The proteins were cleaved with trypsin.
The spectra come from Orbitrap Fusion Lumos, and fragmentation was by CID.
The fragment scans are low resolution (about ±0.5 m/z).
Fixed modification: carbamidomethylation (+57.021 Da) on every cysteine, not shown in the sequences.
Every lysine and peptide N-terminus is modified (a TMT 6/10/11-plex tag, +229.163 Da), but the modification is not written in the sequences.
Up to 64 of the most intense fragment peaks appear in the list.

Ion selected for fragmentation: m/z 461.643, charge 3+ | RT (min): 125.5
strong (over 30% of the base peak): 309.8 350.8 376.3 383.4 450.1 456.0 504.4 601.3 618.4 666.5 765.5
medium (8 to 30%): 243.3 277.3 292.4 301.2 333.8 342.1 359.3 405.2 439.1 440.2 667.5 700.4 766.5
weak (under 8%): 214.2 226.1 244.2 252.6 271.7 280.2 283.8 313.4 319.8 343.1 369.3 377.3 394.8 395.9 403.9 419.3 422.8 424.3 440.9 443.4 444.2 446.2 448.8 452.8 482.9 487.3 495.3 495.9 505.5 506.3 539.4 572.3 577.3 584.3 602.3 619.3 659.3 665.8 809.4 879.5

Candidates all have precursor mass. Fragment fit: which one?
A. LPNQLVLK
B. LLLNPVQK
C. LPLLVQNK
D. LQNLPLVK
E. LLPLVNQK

E fits best. Number of matched b and y ions: 4 for A, 8 for B, 8 for C, 2 for D and 11 for E.

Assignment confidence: 0.99
Ion assignments: 277.3 b(3)++ | 309.8 y(3)++ | 333.8 b(4)++ | 359.3 y(4)++ or y(1)-NH3 | 376.3 y(1) | 377.3 y(1) M+1 | 383.4 b(5)++ | 440.2 b(6)++ | 456.0 prec-H2O+++ | 487.3 y(2)-NH3 | 504.4 y(2) or b(7)++ | 601.3 y(3)-NH3 | 602.3 y(3)-NH3 M+1 | 618.4 y(3) | 619.3 y(3) M+1 | 666.5 b(4) | 667.5 b(4) M+1 | 700.4 y(4)-NH3 | 765.5 b(5) | 766.5 b(5) M+1 | 879.5 b(6)